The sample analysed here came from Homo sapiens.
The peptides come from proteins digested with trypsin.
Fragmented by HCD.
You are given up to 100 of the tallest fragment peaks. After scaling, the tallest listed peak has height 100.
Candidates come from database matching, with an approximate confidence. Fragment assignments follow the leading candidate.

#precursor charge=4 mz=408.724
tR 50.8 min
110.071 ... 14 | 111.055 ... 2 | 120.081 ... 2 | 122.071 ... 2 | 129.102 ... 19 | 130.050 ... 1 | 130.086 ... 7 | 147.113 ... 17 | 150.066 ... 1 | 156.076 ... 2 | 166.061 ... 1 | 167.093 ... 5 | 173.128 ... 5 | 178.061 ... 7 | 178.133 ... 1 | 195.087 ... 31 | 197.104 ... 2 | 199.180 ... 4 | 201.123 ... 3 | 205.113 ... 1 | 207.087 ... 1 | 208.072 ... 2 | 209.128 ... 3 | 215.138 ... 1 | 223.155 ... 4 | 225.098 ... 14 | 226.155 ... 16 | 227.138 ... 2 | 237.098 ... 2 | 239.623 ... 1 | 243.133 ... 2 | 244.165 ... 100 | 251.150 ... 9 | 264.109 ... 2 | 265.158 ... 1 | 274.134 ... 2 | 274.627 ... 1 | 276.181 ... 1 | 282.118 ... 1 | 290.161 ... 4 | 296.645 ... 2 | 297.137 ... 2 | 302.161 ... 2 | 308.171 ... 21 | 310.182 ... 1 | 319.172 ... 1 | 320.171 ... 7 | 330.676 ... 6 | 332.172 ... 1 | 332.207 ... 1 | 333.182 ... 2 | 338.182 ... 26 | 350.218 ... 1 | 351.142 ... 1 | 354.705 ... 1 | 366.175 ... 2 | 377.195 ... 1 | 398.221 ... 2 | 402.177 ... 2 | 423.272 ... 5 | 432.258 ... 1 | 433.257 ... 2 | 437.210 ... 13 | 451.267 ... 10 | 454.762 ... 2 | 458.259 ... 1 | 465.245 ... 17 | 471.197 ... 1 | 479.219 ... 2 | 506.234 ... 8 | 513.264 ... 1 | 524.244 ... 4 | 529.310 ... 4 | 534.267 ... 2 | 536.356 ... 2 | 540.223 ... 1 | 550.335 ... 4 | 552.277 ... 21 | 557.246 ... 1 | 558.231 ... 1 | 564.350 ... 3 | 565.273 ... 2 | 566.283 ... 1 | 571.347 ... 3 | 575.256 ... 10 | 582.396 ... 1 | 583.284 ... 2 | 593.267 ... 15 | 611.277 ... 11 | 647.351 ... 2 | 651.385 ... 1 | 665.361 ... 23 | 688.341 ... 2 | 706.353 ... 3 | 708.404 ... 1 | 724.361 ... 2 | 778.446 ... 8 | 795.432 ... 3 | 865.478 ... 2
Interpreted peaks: y1 at 147.113, y2 at 244.165, y4 at 458.259, y5 at 571.347, y6 at 708.404, y6^2 at 354.705, y7 at 795.432, y7^2 at 398.221, y8^2 at 454.762, b2 at 195.087, b3 at 308.171, b4 at 437.210, b5 at 524.244, b6 at 611.277, b7 at 724.361, y1-H2O at 129.102, y1-NH3 at 130.086, y2-H2O at 226.155, y2-NH3 at 227.138, b3-H2O at 290.161, b5-H2O at 506.234, b6-H2O at 593.267, b6-H2O^2 at 297.137, b7-H2O at 706.353, a2 at 167.093, a6 at 583.284, internal-SL-CO at 173.128, internal-SH-CO at 197.104, internal-SL at 201.123, internal-SH-H2O at 207.087, internal-LE-CO at 215.138, internal-HL-CO at 223.155, internal-SH at 225.098, internal-LE at 243.133, internal-HL at 251.150, internal-LSH-H2O at 320.171, internal-LSH at 338.182, internal-HLV at 350.218, internal-LLSH at 451.267, internal-HLVD at 465.245, Imm-H at 110.071
Top candidate: GHLESSLLSHLVDPK
Posterior probability: 99%
Molecular formula: C72H118N20O23; Taxon: Homo sapiens